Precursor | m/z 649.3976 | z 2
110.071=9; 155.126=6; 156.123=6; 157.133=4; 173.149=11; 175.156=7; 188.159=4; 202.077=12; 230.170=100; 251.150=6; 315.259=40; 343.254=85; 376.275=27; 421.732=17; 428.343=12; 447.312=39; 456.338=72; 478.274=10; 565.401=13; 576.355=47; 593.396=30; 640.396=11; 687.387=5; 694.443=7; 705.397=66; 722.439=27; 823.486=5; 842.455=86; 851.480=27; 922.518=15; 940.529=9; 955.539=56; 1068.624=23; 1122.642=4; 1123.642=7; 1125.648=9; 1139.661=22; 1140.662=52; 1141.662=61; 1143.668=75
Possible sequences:
1. [+229.1629]-LLHEEAK[+229.1629], 0.99
Modifications: a TMT 6/10/11-plex tag on the N-terminus and a TMT 6/10/11-plex tag on K7
Calculated monoisotopic mass: 1296.7807 Da
Cleavages seen: 6 of 6
Neutral mass: 1296.781 Da
Identified fragments:
immonium H: 110.071
cleaved tag: 230.170
int. LH: 251.150
a1+: 315.259
b1+: 343.254
y1+: 376.275
y5++: 421.732
a2+: 428.343
y2+: 447.312
b2+: 456.338
y6++: 478.274
a3+: 565.401
y3+: 576.355
b3+: 593.396
precursor-H2O++: 640.396
y4-H2O+: 687.387
a4+: 694.443
y4+: 705.397
b4+: 722.439
a5+: 823.486
y5+: 842.455
b5+: 851.480
b6+: 922.518
y6+: 955.539

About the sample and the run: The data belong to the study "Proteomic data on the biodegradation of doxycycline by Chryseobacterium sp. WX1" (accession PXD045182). The material is from Chryseobacterium sp. P567. Sample conditions: strain: WX1; material: cells; time: 24 h; medium: doxycycline degradation medium. For digestion, trypsin was used. Measured on Orbitrap Exploris 480 (HCD).